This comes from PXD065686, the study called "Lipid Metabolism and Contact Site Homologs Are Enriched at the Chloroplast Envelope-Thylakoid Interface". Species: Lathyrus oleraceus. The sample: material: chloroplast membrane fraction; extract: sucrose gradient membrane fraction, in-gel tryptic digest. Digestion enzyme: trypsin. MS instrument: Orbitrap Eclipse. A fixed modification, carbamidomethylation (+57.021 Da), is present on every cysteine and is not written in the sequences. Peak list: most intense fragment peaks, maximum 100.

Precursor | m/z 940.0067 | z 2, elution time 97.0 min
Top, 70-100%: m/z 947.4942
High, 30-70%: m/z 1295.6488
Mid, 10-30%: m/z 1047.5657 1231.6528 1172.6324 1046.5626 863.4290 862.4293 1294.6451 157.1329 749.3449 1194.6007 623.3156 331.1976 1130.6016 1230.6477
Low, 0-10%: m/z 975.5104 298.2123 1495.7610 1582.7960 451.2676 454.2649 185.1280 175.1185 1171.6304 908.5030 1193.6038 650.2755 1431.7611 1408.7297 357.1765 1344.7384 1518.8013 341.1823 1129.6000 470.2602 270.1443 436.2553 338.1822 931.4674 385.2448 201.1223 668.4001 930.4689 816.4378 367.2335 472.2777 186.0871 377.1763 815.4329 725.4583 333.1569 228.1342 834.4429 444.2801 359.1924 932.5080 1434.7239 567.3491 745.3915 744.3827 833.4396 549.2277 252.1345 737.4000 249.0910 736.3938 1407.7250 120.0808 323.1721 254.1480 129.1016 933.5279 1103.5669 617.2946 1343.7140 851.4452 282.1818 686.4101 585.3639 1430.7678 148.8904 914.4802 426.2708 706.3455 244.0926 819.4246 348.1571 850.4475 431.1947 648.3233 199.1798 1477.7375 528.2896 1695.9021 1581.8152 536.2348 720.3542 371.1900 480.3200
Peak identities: 175.12: y1 | 338.18: y2 | 451.27: y3 | 623.32: y5 | 736.39: y6 | 850.45: y7 | 947.49: y8 | 1046.56: y9 | 1193.60: y10 | 1294.65: y11 | 1407.73: y12 | 1581.82: y14 | 185.13: b2 | 298.21: b3 | 385.24: b4 | 472.28: b5 | 585.36: b6 | 686.41: b7 | 833.44: b8 | 932.51: b9 | 930.47: y8-NH3 | 1129.60: y10-CH4SO | 1230.65: y11-CH4SO | 1430.77: y13-CH4SO | 1477.74: y13-NH3 | 367.23: b4-H2O | 454.26: b5-H2O | 567.35: b6-H2O | 668.40: b7-H2O | 815.43: b8-H2O | 157.13: a2 | 444.28: a5 | 348.16: int TM(+15.99)V | 816.44: b8-H2O 13C | 931.47: y8-NH3 13C
Proposed sequence: AIISSLTM(+15.99)VPNIGDIYR
Confidence in the match: 0.99
Molecular formula: C83H139N21O26S
Calculated monoisotopic mass: 1877.9921 Da
Precursor error: +3.6 ppm
Backbone bonds with an ion: 14 of 16
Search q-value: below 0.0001
Observed mass: 1877.999 Da
Stretches of unproven order: A1-I2, G13-D14